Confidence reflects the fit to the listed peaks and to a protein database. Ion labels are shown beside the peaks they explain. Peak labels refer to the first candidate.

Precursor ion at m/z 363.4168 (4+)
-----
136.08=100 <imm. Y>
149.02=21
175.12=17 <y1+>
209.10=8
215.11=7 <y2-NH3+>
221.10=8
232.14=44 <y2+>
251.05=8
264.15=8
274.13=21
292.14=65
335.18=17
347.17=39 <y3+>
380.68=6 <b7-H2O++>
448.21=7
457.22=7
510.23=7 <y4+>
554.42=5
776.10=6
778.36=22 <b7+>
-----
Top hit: ENHRSPGYYDGR (probable)
Modifications: none; Calculated monoisotopic mass: 1449.6385 Da; Precursor mass error: -0.3 ppm; Protein: Ribulose bisphosphate carboxylase small subunit, chloroplastic (RBCS, A0A151SXE5); Order not fixed by the main ion series: E1-G7

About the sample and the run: Sample organism: Cajanus cajan. Sample details: material: leaf. Digestion was done with trypsin. The instrument was Q Exactive HF.